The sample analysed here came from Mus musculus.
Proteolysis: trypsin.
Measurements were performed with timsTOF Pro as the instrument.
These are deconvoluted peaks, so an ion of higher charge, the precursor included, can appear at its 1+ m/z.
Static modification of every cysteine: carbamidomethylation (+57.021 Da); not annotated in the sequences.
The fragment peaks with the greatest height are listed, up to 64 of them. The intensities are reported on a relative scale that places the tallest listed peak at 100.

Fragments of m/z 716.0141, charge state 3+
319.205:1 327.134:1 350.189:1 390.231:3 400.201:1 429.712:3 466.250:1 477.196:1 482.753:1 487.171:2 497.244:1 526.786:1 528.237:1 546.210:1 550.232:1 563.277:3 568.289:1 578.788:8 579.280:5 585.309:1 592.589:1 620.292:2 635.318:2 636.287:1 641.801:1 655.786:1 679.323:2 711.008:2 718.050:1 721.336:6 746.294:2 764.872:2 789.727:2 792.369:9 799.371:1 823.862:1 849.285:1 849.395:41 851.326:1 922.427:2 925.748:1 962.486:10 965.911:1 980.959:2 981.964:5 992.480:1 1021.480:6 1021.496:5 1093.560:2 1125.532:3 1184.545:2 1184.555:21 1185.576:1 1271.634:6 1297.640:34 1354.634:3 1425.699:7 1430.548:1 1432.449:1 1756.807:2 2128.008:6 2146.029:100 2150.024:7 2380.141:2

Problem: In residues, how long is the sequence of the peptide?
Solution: Residue count: 19.

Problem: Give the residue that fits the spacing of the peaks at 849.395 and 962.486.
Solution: The observed gap, 113.091, agrees with the residue mass of leucine or isoleucine (L/I), 113.084.

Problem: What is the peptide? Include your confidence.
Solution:
- GKENRLCYYIGATDDAATK, 0.99

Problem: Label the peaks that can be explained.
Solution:
int YY	327.134
y4	390.231
b7(2+)	429.712
int YYIG	497.244
y11(2+)	563.277
b5-NH3	568.289
b5	585.309
y6	620.292
y12-NH3(2+)	636.287
y7	721.336
y8	792.369
y9	849.395
y10	962.486
y17(2+)	980.959
b8	1021.496
y11	1125.532
b9	1184.555
b10	1297.640
b11	1354.634
b12	1425.699
b15	1756.807
precursor	2146.029

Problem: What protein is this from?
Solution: Mesencephalic astrocyte-derived neurotrophic factor (Manf, Q9CXI5), residues 66 to 84.

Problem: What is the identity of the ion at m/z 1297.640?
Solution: The peak at m/z 1297.640 is b10: the first 10 residues (GKENRLCYYI), charge 1+.